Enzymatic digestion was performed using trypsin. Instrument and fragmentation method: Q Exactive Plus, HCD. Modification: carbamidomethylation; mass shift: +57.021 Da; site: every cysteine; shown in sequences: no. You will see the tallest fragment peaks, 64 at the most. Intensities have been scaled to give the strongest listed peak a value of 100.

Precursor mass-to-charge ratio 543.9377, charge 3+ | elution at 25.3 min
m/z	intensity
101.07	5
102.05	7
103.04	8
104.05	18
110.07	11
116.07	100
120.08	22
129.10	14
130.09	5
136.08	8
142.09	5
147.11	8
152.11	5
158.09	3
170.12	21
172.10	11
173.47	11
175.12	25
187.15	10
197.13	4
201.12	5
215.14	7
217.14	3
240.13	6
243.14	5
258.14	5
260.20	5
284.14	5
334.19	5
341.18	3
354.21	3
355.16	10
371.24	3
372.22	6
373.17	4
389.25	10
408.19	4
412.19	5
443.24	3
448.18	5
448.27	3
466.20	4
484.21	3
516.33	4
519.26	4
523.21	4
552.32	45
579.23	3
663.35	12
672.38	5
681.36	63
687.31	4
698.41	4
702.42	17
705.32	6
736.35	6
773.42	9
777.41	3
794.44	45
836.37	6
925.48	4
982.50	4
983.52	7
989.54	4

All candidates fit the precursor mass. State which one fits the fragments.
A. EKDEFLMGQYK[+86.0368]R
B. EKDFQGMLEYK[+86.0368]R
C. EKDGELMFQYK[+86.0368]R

B

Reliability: 0.90
Labelled peaks: y1 = 175.12, y2 = 389.25, y3 = 552.32, y4 = 681.36, y4 2+ = 341.18, y5 = 794.44, y6 = 925.48, y7 = 982.50, b2 = 258.14, b3 = 373.17, b6 = 705.32, b7 = 836.37, y1-NH3 = 158.09, y2-NH3 = 372.22, y4-H2O = 663.35, y5-NH3 = 777.41, b2-H2O = 240.13, b3-H2O = 355.16, b6-H2O = 687.31, a1 = 102.05, int. LE-CO = 215.14, int. LE = 243.14, int. DFQG = 448.18, int. KDFQ = 519.26, immonium Q = 101.07, immonium M = 104.05, immonium F = 120.08, immonium Y = 136.08